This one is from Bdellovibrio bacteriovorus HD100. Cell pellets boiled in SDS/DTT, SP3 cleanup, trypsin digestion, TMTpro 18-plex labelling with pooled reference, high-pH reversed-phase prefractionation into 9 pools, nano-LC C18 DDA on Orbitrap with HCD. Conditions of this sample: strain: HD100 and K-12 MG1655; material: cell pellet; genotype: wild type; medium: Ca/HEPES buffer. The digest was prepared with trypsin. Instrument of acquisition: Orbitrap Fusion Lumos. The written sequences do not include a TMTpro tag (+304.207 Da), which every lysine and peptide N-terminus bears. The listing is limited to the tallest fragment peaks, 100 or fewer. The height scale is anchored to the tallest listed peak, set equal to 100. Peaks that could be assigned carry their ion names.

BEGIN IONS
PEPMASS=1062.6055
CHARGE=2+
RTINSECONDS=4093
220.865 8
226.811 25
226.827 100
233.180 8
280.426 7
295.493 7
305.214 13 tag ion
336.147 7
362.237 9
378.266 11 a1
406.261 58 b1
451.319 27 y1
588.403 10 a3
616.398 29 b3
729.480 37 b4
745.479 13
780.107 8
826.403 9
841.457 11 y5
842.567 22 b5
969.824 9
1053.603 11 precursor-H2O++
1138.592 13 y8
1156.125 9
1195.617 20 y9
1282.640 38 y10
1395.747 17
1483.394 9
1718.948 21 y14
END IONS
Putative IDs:
1. TPLIISGPAESSTDK - 99%
Modified residues: only the fixed ones
Error: -0.3 ppm
Backbone bonds with an ion: 8 of 14
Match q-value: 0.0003
Protein: Protein translocase subunit SecA (secA, Q6MR29)
Location: 221-235
Protein's organism: Bdellovibrio bacteriovorus
Order taken from the database: P2-L3, P8-E10, S11-D14